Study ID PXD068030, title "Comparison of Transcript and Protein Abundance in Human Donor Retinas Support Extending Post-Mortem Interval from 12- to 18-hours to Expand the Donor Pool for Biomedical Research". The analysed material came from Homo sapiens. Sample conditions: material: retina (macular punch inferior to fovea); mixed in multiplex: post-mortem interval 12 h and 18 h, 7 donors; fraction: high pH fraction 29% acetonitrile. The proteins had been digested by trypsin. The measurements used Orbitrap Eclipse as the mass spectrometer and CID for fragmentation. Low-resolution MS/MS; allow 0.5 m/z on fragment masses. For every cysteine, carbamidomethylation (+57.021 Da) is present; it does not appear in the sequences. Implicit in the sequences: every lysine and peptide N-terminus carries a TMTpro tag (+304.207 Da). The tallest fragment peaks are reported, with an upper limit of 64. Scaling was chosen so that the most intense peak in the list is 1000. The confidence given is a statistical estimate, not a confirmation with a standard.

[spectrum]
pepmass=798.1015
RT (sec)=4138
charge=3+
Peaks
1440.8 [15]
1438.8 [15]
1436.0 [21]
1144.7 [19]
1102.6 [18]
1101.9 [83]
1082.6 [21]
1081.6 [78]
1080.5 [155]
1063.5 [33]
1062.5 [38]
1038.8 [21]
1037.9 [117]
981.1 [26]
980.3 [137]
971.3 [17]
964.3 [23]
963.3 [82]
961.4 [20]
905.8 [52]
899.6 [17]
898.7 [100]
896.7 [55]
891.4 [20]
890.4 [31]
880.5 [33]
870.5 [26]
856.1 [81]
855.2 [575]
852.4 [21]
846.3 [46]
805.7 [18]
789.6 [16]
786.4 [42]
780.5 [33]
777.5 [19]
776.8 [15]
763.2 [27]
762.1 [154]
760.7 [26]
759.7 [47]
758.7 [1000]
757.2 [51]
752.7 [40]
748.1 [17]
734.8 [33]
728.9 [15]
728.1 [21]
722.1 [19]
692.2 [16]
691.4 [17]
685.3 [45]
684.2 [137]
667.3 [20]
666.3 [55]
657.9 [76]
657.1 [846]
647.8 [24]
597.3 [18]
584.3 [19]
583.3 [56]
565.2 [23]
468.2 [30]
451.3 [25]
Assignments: 684.2 = y6; 870.5 = y8 +SV; 1080.5 = y10 +PL; 757.2 = y11 2+ +K; 905.8 = y14 2+ +PSL; 963.3 = y15 2+ +D; 468.2 = b1 +Y; 583.3 = b2 +D; 880.5 = b5 +PSL; 657.1 = b6 2+ +K; 762.1 = b8 2+ +PL; 855.2 = b10 2+ +SV; 898.7 = b11 2+ +S; 980.3 = b12 2+ +Y; 1037.9 = b13 2+ +D; 1101.9 = b14 2+ +Q; 666.3 = y6-H2O; 1062.5 = y10-H2O; 565.2 = b2-H2O; 584.3 = b2 isotope; 667.3 = y6-H2O isotope; 685.3 = y6 isotope; 1081.6 = y10 isotope
Proposed peptides:
- YDPSLKPLSVSYDQAT (firm, 99%)
Monoisotopic mass: 2391.2819 Da
Matched intensity: 58%
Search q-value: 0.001
Protein match: Carbonic anhydrase 2 (CA2, P00918)
Protein positions: 40-55
Order taken from the database: P3-L5, P7-L8, S9-V10, A15-T16